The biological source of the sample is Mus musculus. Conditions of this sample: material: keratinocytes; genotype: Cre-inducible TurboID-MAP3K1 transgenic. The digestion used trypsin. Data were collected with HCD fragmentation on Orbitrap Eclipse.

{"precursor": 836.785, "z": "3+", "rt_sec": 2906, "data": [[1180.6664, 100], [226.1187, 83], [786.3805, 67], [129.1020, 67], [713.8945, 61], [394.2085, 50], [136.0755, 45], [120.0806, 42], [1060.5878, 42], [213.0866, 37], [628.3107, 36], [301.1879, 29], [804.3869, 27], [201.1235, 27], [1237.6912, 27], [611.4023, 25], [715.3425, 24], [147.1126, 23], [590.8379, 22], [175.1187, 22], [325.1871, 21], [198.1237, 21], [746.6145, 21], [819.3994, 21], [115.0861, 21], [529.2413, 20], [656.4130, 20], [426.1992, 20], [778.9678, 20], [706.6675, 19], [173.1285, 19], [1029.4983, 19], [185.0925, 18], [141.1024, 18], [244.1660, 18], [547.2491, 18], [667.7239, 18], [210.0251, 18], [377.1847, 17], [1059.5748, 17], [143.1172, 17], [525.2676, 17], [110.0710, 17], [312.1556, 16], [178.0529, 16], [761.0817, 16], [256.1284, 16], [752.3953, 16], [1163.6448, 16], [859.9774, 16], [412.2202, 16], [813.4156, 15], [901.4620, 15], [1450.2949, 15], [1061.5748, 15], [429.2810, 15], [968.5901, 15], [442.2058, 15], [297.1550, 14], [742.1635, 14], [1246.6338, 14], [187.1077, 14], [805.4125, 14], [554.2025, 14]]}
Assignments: 147.11: y1 +K; 244.17: y2 +P; 301.19: y3 +G; 429.28: y4 +K; 656.41: y6 +NL; 968.59: y9 +VNV; 1180.67: y11 +PD; 590.84: y11++; 226.12: b2 +[Carbamidomethyl]-AP; 547.25: b5 +SFS; 804.39: b8 +VSA; 1029.50: b10 +PQ; 129.10: y1-H2O; 1163.64: y11-NH3; 442.21: b4-H2O; 529.24: b5-H2O; 628.31: b6-H2O; 715.34: b7-H2O; 786.38: b8-H2O; 198.12: a2; 256.13: int(SAP); 297.16: int(APQ); 312.16: int(PDV); 325.19: int(PQV); 412.22: int(PQVS); 426.20: int(PDVN); 525.27: int(PDVNV); 120.08: F immonium
Best hit: [Carbamidomethyl]-APSFSVSAPQVSIPDVNVNLKGPK
How sure: toss-up